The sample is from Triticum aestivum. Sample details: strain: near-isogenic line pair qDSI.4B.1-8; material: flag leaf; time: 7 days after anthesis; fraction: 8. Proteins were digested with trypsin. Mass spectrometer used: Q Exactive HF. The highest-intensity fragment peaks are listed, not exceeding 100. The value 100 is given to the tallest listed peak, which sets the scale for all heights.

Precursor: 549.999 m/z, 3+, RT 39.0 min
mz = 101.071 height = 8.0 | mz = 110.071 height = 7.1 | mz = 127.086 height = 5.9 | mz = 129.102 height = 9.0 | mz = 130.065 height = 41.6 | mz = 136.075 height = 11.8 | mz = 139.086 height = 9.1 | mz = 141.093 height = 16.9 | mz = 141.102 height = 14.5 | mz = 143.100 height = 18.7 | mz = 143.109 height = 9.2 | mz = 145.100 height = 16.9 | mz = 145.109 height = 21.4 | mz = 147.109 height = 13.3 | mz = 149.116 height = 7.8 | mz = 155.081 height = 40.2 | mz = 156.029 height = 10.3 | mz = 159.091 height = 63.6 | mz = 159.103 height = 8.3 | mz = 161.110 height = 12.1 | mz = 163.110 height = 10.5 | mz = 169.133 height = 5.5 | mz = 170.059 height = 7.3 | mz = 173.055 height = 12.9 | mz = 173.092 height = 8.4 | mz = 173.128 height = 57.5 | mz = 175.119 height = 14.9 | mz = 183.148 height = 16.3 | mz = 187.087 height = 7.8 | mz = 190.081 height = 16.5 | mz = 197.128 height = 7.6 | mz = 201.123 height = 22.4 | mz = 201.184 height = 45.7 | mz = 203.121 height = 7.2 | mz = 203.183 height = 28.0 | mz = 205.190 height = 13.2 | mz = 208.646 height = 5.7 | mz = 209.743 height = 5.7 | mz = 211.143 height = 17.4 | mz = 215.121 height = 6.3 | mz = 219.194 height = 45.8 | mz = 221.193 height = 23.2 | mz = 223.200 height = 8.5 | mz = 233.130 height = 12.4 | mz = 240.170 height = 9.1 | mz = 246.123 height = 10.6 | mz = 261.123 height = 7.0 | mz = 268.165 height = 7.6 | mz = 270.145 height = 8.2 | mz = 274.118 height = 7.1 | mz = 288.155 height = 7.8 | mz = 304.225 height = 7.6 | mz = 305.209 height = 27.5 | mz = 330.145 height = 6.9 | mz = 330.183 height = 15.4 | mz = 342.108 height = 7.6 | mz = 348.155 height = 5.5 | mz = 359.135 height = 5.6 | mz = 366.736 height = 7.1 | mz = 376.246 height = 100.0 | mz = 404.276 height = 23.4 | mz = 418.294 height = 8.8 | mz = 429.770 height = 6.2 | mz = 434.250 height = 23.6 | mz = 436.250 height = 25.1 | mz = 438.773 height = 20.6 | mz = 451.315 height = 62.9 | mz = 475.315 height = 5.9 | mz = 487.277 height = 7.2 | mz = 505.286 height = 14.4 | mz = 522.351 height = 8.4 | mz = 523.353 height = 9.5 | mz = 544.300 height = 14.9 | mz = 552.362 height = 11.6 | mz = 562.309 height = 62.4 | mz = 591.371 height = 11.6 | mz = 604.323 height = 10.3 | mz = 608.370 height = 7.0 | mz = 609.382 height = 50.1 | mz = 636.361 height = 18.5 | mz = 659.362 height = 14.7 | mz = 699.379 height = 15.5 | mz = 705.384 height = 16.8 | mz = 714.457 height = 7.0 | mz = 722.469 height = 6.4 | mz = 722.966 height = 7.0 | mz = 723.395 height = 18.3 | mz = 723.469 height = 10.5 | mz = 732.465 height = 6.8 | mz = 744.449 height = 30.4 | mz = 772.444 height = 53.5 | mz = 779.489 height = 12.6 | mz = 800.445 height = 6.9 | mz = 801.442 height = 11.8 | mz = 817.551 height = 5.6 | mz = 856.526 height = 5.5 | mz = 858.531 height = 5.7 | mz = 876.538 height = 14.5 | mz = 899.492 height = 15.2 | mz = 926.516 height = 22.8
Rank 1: [iTRAQ8plex]-EAGPLPGLGTK[iTRAQ8plex]
Reliability: 0.50
Alternative assignments: [iTRAQ8plex]-EAGPLPGIGTK[iTRAQ8plex], 0.50
I/L variants: identical fragment masses.
Precursor neutral mass: 1646.975 Da
Labelled peaks, assuming the first: [(268.165, "internal GPL"), (305.209, "whole tag"), (429.770, "y(6)-H2O++"), (434.250, "b(1)"), (438.773, "y(6)++"), (451.315, "y(1)"), (487.277, "b(2)-H2O"), (505.286, "b(2)"), (544.300, "b(3)-H2O"), (552.362, "y(2)"), (562.309, "b(3)"), (591.371, "y(3)-H2O"), (609.382, "y(3)"), (659.362, "b(4)"), (722.469, "y(4)"), (744.449, "a(5)"), (772.444, "b(5)"), (779.489, "y(5)"), (858.531, "y(6)-H2O"), (876.538, "y(6)"), (926.516, "b(7)")]